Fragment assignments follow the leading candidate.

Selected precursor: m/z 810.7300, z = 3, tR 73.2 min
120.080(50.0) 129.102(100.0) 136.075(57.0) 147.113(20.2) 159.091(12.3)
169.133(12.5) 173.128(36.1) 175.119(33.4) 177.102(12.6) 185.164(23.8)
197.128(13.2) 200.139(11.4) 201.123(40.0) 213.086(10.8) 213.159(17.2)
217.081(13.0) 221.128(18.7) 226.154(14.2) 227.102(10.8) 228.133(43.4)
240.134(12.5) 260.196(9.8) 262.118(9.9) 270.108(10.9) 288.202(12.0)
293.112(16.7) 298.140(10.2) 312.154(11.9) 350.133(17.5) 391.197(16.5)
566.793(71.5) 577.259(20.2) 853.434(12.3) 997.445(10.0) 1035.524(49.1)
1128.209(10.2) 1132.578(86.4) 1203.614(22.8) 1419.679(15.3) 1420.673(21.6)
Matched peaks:
* 175.119 = y1
* 288.202 = y2
* 1035.524 = y8
* 1132.578 = y9
* 566.793 = y9 2+
* 1203.614 = y10
* 1419.679 = y12
* 228.133 = b2
* 391.197 = b3
* 577.259 = b5
* 200.139 = a2
* 173.128 = internal-TV-CO
* 201.123 = internal-TV
* 217.081 = internal-TD
* 227.102 = internal-PE
* 293.112 = internal-YE
* 350.133 = internal-YEG
* 120.080 = imm F
* 136.075 = imm Y
* 1420.673 = y12 iso1
Sequence: [Carbamyl]-ALYEGYATVTDAPPEC[Carbamidomethyl]FLTLR
P(correct): 0.90
Modified residues: carbamylation on the N-terminus and carbamidomethylation on C16 | Molecular formula: C109H164N26O35S | Monoisotopic mass: 2429.1573 Da | Explained intensity: 65% | Backbone bonds with an ion: 9 of 20 | Protein: Dipeptidyl peptidase 3 (DPP3, Q9NY33) | Protein positions: 639-659 | Measured neutral mass: 2429.168 Da

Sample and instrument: Sample from Homo sapiens. Conditions of this sample: clinical group: histologically normal; time: fetal; material: testis; extract: basic reversed-phase peptide fractionation; method: basic reversed-phase fractionation, LTQ Orbitrap Elite; fraction: 29. enzyme=trypsin. Dissociation method: HCD.